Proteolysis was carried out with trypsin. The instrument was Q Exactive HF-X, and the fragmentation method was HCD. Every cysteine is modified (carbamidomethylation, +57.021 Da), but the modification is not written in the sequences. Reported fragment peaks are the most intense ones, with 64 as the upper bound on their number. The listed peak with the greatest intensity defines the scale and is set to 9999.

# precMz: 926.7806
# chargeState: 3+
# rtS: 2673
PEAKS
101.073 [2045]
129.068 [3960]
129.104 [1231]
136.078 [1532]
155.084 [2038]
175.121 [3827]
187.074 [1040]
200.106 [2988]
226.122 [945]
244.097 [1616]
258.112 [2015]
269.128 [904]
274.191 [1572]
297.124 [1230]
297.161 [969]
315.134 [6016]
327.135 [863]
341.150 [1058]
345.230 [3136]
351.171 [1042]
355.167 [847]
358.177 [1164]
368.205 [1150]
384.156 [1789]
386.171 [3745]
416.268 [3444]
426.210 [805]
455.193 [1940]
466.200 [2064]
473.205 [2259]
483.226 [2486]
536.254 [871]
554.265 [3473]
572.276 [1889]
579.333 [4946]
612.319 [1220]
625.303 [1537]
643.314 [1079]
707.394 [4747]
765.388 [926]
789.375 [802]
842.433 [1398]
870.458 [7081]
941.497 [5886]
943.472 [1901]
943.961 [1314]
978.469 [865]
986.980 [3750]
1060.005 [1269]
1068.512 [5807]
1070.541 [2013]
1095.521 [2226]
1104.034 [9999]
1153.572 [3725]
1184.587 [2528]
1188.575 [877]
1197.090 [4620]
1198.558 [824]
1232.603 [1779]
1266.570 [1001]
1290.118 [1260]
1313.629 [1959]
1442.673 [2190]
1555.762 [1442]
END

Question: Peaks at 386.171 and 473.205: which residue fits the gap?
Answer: The peaks are 87.034 apart, matching serine (S) with residue mass 87.032.

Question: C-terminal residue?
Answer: The residue is arginine (R).

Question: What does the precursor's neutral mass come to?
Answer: Using (m/z − 1.00728) × 3, the mass is 2777.320 Da.

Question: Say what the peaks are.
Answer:
  175.121 y1 +R
  274.191 y2 +V
  345.230 y3 +A
  416.268 y4 +A
  579.333 y5 +Y
  707.394 y6 +Q
  870.458 y7 +Y
  941.497 y8 +A
  1070.541 y9 +E
  1184.587 y10 +N
  1313.629 y11 +E
  1442.673 y12 +E
  1555.762 y13 +L
  842.433 y14^2 +K
  943.472 y16^2 +SD
  986.980 y17^2 +S
  1068.512 y18^2 +Y
  1104.034 y19^2 +A
  1153.572 y20^2 +V
  1197.090 y21^2 +S
  1232.603 y22^2 +A
  1290.118 y23^2 +D
  129.068 b2 +GA
  200.106 b3 +A
  315.134 b4 +D
  386.171 b5 +A
  473.205 b6 +S
  572.276 b7 +V
  643.314 b8 +A
  978.469 y17-NH3^2
  1060.005 y18-NH3^2
  1095.521 y19-NH3^2
  1188.575 y21-NH3^2
  297.124 b4-H2O
  455.193 b6-H2O
  554.265 b7-H2O
  625.303 b8-H2O
  101.073 a2
  358.177 a5
  187.074 internal AD
  244.097 internal EN
  258.112 internal AAD
  136.078 Imm-Y

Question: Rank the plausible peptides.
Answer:
1) GAADASVAYSSDKLEENEAYQYAAVR - 0.99

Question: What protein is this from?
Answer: Glucose-6-phosphate isomerase (pgi, A0A2R8A240, Carnobacterium divergens), residues 232 to 257.

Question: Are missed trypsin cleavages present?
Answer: The peptide has 1, after K13.

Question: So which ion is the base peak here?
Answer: m/z 1104.034 = y19^2; the last 19 residues (AYSSDKLEENEAYQYAAVR), charge 2+.